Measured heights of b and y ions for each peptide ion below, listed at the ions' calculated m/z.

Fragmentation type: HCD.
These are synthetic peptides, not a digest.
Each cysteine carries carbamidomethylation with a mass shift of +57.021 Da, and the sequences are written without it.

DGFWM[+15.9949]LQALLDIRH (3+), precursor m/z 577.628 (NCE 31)
x:156.077, relInt:48, label:y1
x:173.056, relInt:11, label:b2
x:213.135, relInt:7, label:y3++
x:270.648, relInt:6, label:y4++
x:312.178, relInt:19, label:y2
x:320.124, relInt:28, label:b3
x:327.190, relInt:18, label:y5++
x:383.732, relInt:8, label:y6++
x:419.251, relInt:10, label:y7++
x:425.262, relInt:87, label:y3
x:483.280, relInt:8, label:y8++
x:506.203, relInt:12, label:b4
x:539.822, relInt:22, label:y9++
x:540.289, relInt:91, label:y4
x:613.340, relInt:49, label:y10++
x:653.239, relInt:17, label:b5
x:653.373, relInt:100, label:y5
x:706.379, relInt:66, label:y11++
x:766.323, relInt:6, label:b6
x:766.457, relInt:44, label:y6
x:779.914, relInt:4, label:y12++
x:837.494, relInt:62, label:y7
x:894.381, relInt:7, label:b7
x:965.553, relInt:17, label:y8
x:1078.637, relInt:28, label:y9

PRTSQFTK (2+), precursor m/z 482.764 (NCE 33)
x:147.113, relInt:62, label:y1
x:248.160, relInt:45, label:y2
x:254.161, relInt:12, label:b2
x:285.653, relInt:23, label:b5++
x:355.209, relInt:3, label:b3
x:359.188, relInt:6, label:b6++
x:395.229, relInt:9, label:y3
x:409.711, relInt:10, label:b7++
x:434.238, relInt:4, label:y7++
x:442.241, relInt:12, label:b4
x:570.299, relInt:100, label:b5
x:610.320, relInt:3, label:y5
x:711.367, relInt:9, label:y6
x:717.368, relInt:67, label:b6
x:818.416, relInt:22, label:b7

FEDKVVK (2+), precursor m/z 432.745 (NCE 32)
x:147.113, relInt:60, label:y1
x:246.181, relInt:34, label:y2
x:277.118, relInt:38, label:b2
x:345.250, relInt:24, label:y3
x:392.145, relInt:19, label:b3
x:473.345, relInt:22, label:y4
x:520.240, relInt:19, label:b4
x:588.372, relInt:83, label:y5
x:619.309, relInt:39, label:b5
x:717.414, relInt:100, label:y6

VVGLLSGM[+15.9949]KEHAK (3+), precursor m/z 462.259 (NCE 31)
x:147.113, relInt:8, label:y1
x:199.144, relInt:32, label:b2
x:218.150, relInt:12, label:y2
x:256.166, relInt:6, label:b3
x:355.209, relInt:8, label:y3
x:408.705, relInt:3, label:y7++
x:452.221, relInt:19, label:y8++
x:484.251, relInt:4, label:y4
x:508.763, relInt:29, label:y9++
x:565.305, relInt:6, label:y10++
x:593.816, relInt:100, label:y11++
x:612.346, relInt:4, label:y5
x:643.350, relInt:23, label:y12++
x:759.382, relInt:1, label:y6
x:816.403, relInt:6, label:y7
x:903.435, relInt:14, label:y8
x:1016.519, relInt:4, label:y9

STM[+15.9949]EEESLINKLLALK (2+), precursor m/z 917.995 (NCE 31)
x:147.113, relInt:92, label:y1
x:189.087, relInt:15, label:b2
x:260.197, relInt:70, label:y2
x:331.234, relInt:74, label:y3
x:336.122, relInt:17, label:b3
x:444.318, relInt:56, label:y4
x:465.165, relInt:39, label:b4
x:556.874, relInt:11, label:y10++
x:557.402, relInt:29, label:y5
x:594.208, relInt:33, label:b5
x:685.497, relInt:31, label:y6
x:723.250, relInt:16, label:b6
x:750.438, relInt:18, label:y13++
x:799.540, relInt:89, label:y7
x:810.282, relInt:11, label:b7
x:823.955, relInt:43, label:y14++
x:874.479, relInt:21, label:y15++
x:912.624, relInt:79, label:y8
x:923.366, relInt:13, label:b8
x:1025.708, relInt:47, label:y9
x:1036.450, relInt:15, label:b9
x:1112.740, relInt:88, label:y10
x:1241.783, relInt:100, label:y11
x:1370.825, relInt:56, label:y12
x:1391.672, relInt:19, label:b12
x:1499.868, relInt:51, label:y13
x:1504.756, relInt:11, label:b13
x:1575.793, relInt:13, label:b14

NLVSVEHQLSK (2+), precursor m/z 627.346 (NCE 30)
x:147.113, relInt:14, label:y1
x:228.134, relInt:74, label:b2
x:234.145, relInt:14, label:y2
x:327.203, relInt:40, label:b3
x:347.229, relInt:2, label:y3
x:414.235, relInt:3, label:b4
x:420.732, relInt:3, label:y7++
x:464.248, relInt:12, label:y8++
x:475.287, relInt:11, label:y4
x:513.783, relInt:28, label:y9++
x:570.325, relInt:10, label:y10++
x:612.346, relInt:19, label:y5
x:741.389, relInt:18, label:y6
x:840.457, relInt:16, label:y7
x:907.463, relInt:6, label:b8
x:927.489, relInt:100, label:y8
x:1020.547, relInt:5, label:b9
x:1026.558, relInt:64, label:y9
x:1107.579, relInt:2, label:b10

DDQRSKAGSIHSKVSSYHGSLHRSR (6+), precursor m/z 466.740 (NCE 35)
x:175.119, relInt:23, label:y1
x:231.061, relInt:8, label:b2
x:258.114, relInt:2, label:b4++
x:262.151, relInt:5, label:y2
x:278.159, relInt:3, label:y4++
x:317.174, relInt:42, label:y8+++
x:334.701, relInt:1, label:y5++
x:365.678, relInt:1, label:b6++
x:371.528, relInt:4, label:y9+++
x:378.217, relInt:7, label:y6++
x:399.199, relInt:4, label:b11+++
x:400.539, relInt:3, label:y10+++
x:406.728, relInt:100, label:y7++
x:418.252, relInt:1, label:y3
x:429.550, relInt:11, label:y11+++
x:429.707, relInt:1, label:b8++
x:462.573, relInt:7, label:y12+++
x:470.908, relInt:2, label:b13+++
x:473.223, relInt:1, label:b9++
x:475.257, relInt:54, label:y8++
x:503.930, relInt:1, label:b14+++
x:505.271, relInt:9, label:y13+++
x:515.221, relInt:3, label:b4
x:529.765, relInt:7, label:b10++
x:534.282, relInt:41, label:y14+++
x:555.311, relInt:3, label:y4
x:556.789, relInt:10, label:y9++
x:561.952, relInt:2, label:b16+++
x:579.968, relInt:14, label:y15+++
x:598.294, relInt:8, label:b11++
x:600.305, relInt:13, label:y10++
x:602.253, relInt:2, label:b5
x:616.306, relInt:5, label:b17+++
x:617.663, relInt:2, label:y16+++
x:643.821, relInt:36, label:y11++
x:646.673, relInt:2, label:y17+++
x:665.680, relInt:6, label:y18+++
x:689.359, relInt:2, label:y19+++
x:693.355, relInt:25, label:y12++
x:730.348, relInt:3, label:b6
x:757.403, relInt:4, label:y13++
x:800.919, relInt:6, label:y14++
x:869.448, relInt:1, label:y15++